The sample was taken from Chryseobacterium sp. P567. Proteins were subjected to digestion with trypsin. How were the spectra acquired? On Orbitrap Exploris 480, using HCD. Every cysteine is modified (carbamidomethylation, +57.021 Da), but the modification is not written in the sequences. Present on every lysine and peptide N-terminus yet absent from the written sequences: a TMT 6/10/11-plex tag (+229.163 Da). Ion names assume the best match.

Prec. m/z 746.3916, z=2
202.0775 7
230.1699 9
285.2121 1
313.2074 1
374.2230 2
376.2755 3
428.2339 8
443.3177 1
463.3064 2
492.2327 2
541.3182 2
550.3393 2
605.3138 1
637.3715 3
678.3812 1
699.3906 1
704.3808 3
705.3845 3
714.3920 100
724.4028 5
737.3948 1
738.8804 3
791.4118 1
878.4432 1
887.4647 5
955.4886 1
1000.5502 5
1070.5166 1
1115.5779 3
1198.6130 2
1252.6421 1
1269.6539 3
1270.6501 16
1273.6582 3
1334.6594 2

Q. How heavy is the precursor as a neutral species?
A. In daltons, 1490.769, from (m/z − 1.00728) × 2.

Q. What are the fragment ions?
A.
whole tag 230.1699
y_1 376.2755
b_2-CH4SO 428.2339
y_2 463.3064
b_2 492.2327
b_3-CH4SO 541.3182
y_3 550.3393
b_3 605.3138
y_4 637.3715
b_4-CH4SO 704.3808
precursor-CH4SO 2+ 714.3920
y_5 724.4028
b_5-CH4SO 791.4118
b_6-CH4SO 878.4432
y_6 887.4647
y_7 1000.5502
y_8 1115.5779

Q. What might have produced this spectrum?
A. M[+15.9949]DIYSSSSK (prob. 99%)

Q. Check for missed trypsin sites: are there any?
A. Missed sites: 0.

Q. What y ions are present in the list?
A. y1, y2, y3, y4, y5, y6, y7 and y8.

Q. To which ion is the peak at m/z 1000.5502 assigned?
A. At m/z 1000.5502: y_7, corresponding to the last 7 residues (IYSSSSK), charge 1+.

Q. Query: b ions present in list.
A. b2 and b3.